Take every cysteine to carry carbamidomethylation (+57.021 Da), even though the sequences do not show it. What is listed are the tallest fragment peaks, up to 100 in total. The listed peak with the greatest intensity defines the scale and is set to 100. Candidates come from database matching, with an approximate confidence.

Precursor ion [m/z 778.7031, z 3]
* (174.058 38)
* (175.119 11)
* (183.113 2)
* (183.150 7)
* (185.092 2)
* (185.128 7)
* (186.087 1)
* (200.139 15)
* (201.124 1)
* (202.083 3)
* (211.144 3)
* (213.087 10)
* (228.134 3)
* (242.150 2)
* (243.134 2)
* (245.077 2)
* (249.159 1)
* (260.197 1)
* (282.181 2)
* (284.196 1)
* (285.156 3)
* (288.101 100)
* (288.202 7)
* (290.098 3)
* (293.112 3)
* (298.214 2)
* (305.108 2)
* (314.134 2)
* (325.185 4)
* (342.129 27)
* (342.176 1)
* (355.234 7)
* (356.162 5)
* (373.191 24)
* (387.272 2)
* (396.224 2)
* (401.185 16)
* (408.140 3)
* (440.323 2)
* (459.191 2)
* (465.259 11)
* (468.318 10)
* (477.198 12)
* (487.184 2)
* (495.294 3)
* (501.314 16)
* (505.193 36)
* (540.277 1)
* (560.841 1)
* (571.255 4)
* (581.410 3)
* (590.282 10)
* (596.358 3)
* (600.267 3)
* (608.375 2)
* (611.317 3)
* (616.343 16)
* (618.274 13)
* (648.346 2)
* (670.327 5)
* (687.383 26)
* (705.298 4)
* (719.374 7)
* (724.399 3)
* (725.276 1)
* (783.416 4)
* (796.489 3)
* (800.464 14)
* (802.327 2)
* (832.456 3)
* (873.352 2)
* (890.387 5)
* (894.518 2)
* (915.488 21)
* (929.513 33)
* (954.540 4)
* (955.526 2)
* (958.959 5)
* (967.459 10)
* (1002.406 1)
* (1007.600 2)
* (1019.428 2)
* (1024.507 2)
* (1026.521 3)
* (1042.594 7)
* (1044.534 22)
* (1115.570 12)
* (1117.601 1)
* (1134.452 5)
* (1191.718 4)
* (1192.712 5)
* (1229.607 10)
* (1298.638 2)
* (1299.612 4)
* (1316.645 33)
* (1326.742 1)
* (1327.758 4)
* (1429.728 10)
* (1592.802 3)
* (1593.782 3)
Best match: [+42.0106]-MNIPDEYISNAEDLADNVIR
How sure: 99%
Mods: acetylation on the N-terminus
Formula: C99H156N26O37S
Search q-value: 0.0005
Source protein: Cargo transport protein erv29 (PSYICH_LOCUS2232, A0A9P0CET8)
Position in protein: 1-20
Precursor neutral mass: 2333.087 Da
Explained peaks:
b1	174.06
y1	175.12
internal-IS-H2O	183.11
internal-IP-CO	183.15
internal-PD-CO	185.09
internal-NA	186.09
internal-NI-CO	200.14
internal-IS	201.12
internal-SN	202.08
internal-IP	211.14
internal-PD	213.09
internal-NI	228.13
internal-DE	245.08
b2	288.10
y2	288.20
internal-EY	293.11
internal-NIP	325.19
internal-PDE	342.13
a3	373.19
y3	387.27
b3	401.19
internal-DEY	408.14
y4	501.31
internal-PDEY	505.19
y5	616.34
internal-PDEYI	618.27
y6	687.38
b6-NH3	725.28
y7	800.46
y8	915.49
y17++	967.46
y9-H2O	1026.52
y9	1044.53
y10	1115.57
y11	1229.61
y12-H2O	1298.64
y12-NH3	1299.61
y12	1316.65
y13	1429.73
y14	1592.80
Probable second peptide in the scan: ALIGIITNPINAVIPIACEVLK, 3+, precursor 778.13. Ions: b2 185.13, y2 260.20, b3 298.21, b4 355.23, b5 468.32, y6 719.37, b8 796.49, y7 832.46, y8 929.51, y9 1042.59, y12 1326.74

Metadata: Source organism: Psylliodes chrysocephalus. Conditions of this sample: material: whole body, adult females (pool of 4). Digestion of the proteins employed trypsin. Data were collected with HCD fragmentation on Q Exactive.